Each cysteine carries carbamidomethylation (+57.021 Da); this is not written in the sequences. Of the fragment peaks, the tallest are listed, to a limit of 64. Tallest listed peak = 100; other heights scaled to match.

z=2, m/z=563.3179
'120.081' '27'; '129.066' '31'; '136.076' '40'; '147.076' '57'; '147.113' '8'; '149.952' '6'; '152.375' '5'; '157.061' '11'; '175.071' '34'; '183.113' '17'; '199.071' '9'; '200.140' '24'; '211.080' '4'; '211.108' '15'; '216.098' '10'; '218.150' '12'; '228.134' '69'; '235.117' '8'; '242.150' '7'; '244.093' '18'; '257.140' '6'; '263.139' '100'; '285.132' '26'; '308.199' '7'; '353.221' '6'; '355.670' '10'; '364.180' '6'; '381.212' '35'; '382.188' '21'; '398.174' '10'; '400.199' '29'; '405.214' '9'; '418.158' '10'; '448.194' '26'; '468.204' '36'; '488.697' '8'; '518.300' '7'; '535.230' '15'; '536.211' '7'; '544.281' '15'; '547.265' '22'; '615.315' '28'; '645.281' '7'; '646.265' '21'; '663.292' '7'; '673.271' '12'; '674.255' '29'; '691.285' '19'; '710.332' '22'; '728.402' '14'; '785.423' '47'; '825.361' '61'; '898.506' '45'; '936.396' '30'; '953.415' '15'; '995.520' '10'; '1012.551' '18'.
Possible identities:
1. INLGLAYYAK (99%)
Formula: C54H84N12O14
Monoisotopic mass: 1124.6230 Da
Precursor mass error: -1.6 ppm
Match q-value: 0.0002
Organism: Aspergillus oryzae
Neutral mass: 1124.621 Da
Order taken from the database: none
Fragment matches: imm. Y = 136.076; y1 = 147.113; a2 = 200.140; b2-NH3 = 211.108; y2 = 218.150; b2 = 228.134; int(GLA) = 242.150; y3 = 381.212; int(AYY) = 398.174; int(GLAY) = 405.214; y4 = 544.281; y5 = 615.315; y6 = 728.402; y7 = 785.423; y8 = 898.506; y9-NH3 = 995.520; y9 = 1012.551

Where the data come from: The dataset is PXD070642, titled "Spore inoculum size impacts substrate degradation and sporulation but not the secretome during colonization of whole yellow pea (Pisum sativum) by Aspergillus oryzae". The study covers Lathyrus oleraceus and Aspergillus oryzae RIB40. The sample: material: aqueous extract of colonized pea; time: 7 days; medium: whole yellow pea (solid-state fermentation). The digestion used trypsin. Mass spectrometer: Orbitrap Exploris 480.